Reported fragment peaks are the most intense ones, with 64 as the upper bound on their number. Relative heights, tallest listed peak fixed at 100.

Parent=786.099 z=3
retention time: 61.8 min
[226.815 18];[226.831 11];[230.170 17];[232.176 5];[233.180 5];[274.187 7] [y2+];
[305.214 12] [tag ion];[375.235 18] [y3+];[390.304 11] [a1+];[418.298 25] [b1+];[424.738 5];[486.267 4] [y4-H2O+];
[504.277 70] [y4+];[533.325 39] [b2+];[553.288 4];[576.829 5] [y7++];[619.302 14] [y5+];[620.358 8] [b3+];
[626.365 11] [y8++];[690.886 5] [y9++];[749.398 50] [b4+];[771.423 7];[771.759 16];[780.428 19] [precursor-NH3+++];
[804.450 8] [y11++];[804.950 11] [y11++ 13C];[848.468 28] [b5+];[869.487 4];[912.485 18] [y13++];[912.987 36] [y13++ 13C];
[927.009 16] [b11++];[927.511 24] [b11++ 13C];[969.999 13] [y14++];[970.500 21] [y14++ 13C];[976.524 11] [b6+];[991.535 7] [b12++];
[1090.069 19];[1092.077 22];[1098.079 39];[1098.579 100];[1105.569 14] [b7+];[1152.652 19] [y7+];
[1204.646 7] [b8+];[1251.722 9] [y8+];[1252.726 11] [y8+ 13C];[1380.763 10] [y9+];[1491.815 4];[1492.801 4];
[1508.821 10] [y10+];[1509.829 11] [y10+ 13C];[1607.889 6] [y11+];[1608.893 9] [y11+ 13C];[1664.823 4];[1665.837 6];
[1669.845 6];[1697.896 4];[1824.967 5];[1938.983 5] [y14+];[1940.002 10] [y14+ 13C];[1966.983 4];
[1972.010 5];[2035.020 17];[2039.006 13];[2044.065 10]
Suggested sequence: [TMTpro]-IDSEVQEVTK[TMTpro]DETVR
Posterior probability: 99%
Molecular formula: C88[13C]14H172N22[15N]4O36; Theoretical neutral mass: 2355.2779 Da; Matched intensity: 63%; Bonds covered: 12 of 14; Taxon: Bdellovibrio bacteriovorus; Precursor neutral mass: 2355.275 Da; Order not fixed by the main ion series: T9-K10, V14-R15

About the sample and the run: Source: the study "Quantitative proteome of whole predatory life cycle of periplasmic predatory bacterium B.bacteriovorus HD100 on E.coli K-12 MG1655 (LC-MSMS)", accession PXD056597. Species of origin: Bdellovibrio bacteriovorus HD100. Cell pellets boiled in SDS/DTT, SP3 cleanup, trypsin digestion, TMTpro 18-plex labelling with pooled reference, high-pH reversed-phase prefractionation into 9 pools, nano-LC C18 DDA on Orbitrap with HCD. Experimental condition: strain: HD100 and K-12 MG1655; material: cell pellet; genotype: wild type; medium: Ca/HEPES buffer. Cleaved with trypsin. MS/MS acquired on Orbitrap Fusion Lumos.